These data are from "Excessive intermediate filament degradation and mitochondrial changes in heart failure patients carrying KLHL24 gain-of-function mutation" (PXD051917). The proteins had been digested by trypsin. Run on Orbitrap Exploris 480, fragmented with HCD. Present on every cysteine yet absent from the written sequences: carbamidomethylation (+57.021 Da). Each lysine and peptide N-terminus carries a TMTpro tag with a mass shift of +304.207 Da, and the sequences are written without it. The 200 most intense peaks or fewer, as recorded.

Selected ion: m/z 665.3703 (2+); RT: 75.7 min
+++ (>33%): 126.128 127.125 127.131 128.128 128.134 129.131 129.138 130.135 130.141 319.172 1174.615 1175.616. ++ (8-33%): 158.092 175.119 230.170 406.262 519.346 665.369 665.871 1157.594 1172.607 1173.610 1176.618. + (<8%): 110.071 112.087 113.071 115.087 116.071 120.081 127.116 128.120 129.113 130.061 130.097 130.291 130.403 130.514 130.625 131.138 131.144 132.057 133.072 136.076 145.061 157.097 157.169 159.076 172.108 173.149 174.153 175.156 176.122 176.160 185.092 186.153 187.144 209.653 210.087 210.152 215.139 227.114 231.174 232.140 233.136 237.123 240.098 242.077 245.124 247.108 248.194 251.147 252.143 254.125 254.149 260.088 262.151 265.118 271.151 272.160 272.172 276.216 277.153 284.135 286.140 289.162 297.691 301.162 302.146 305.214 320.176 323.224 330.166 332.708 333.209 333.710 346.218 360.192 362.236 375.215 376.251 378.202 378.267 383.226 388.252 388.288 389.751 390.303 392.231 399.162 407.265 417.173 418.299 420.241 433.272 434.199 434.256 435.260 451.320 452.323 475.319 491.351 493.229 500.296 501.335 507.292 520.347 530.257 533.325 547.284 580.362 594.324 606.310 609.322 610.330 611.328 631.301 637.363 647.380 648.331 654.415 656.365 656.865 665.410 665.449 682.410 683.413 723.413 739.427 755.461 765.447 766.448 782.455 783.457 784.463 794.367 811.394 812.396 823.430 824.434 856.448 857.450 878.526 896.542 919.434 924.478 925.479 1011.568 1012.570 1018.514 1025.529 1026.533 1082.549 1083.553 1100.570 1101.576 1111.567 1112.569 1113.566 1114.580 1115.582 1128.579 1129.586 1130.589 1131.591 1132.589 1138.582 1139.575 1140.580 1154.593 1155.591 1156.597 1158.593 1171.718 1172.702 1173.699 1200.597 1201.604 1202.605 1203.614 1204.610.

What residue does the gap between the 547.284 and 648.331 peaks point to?
Measured gap 101.047 versus residue mass 101.048: a match to threonine (T).

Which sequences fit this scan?
TIYTIDGSR (99%)

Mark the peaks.
- 175.119: y1
- 262.151: y2
- 319.172: y3
- 434.199: y4
- 547.284: y5
- 648.331: y6
- 811.394: y7
- 924.478: y8
- 406.262: b1
- 519.346: b2
- 682.410: b3
- 783.457: b4
- 896.542: b5
- 1011.568: b6
- 158.092: y1-NH3
- 245.124: y2-NH3
- 301.162: y3-H2O
- 302.146: y3-NH3
- 417.173: y4-NH3
- 530.257: y5-NH3
- 631.301: y6-NH3
- 794.367: y7-NH3
- 501.335: b2-H2O
- 765.447: b4-H2O
- 878.526: b5-H2O
- 378.267: a1
- 491.351: a2
- 654.415: a3
- 755.461: a4
- 656.365: precursor-H2O²⁺
- 665.369: precursor²⁺
- 145.061: int(GS)
- 187.144: int(TI-CO)
- 215.139: int(TI)
- 237.123: int(YT-CO)
- 242.077: int(DGS-H2O)
- 247.108: int(YT-H2O)
- 260.088: int(DGS)
- 265.118: int(YT)
- 277.153: int(IY)
- 286.140: int(IDG)
- 330.166: int(TID)
- 360.192: int(IYT-H2O)
- 378.202: int(IYT)
- 493.229: int(YTID)
- 112.087: imm. R-NH3
- 129.113: imm. R
- 136.076: imm. Y
- 305.214: intact tag
- 126.128: reporter
- 127.125: reporter
- 127.131: reporter
- 128.128: reporter
- 128.134: reporter
- 129.131: reporter
- 129.138: reporter
- 130.135: reporter
- 130.141: reporter
- 131.138: reporter
- 131.144: reporter
- 176.122: y1 M+1
- 320.176: y3 M+1
- 407.265: b1 M+1
- 520.347: b2 M+1
- 656.865: precursor-H2O²⁺ M+1
- 665.871: precursor²⁺ M+1
- 683.413: b3 M+1
- 766.448: b4-H2O M+1
- 784.463: b4 M+1
- 812.396: y7 M+1
- 925.479: y8 M+1
- 1012.570: b6 M+1

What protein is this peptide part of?
Serine/threonine-protein kinase DCLK2 (DCLK2, Q8N568), residues 122 to 130.

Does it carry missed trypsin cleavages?
Count: 0.

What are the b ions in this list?
b1, b2, b3, b4, b5 and b6.